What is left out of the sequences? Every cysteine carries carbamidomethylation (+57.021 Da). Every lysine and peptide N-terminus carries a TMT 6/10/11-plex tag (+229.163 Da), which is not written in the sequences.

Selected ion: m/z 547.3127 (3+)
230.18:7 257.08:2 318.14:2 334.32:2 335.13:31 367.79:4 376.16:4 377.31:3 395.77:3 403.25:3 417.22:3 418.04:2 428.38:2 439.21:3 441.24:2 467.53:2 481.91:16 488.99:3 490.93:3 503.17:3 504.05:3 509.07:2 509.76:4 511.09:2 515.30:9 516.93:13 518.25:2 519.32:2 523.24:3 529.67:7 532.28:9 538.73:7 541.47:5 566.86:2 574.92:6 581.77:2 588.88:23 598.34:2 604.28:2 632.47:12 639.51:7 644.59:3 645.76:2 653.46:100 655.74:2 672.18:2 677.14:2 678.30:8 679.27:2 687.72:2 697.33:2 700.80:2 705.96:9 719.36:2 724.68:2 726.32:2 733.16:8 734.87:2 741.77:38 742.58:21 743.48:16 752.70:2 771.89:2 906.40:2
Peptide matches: {"FKVETLECR": "99%"}
Formula: C67[13C]8H124N16[15N]2O20S
Calculated mass: 1638.9169 Da
Explained intensity: 47%
Bonds covered: 7 of 8
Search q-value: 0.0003
Source protein: Signal-transducing adaptor protein 2 (STAP2, Q9UGK3)
Measured neutral mass: 1638.916 Da
Order taken from the database: V3-E4
What each peak is:
y2-NH3: 318.14
y2: 335.13
b4++: 481.91
b5++: 532.28
b6++: 588.88
y8++: 632.47
b7++: 653.46
y5: 678.30
y5 M+1: 679.27
b8++: 733.16
y7: 906.40

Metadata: Species sampled: Homo sapiens. Sample conditions: fraction: 17. Cleaved with trypsin. Spectra were acquired by CID fragmentation; the instrument was Orbitrap Fusion Lumos. MS2 resolution: low (0.5 m/z tolerance).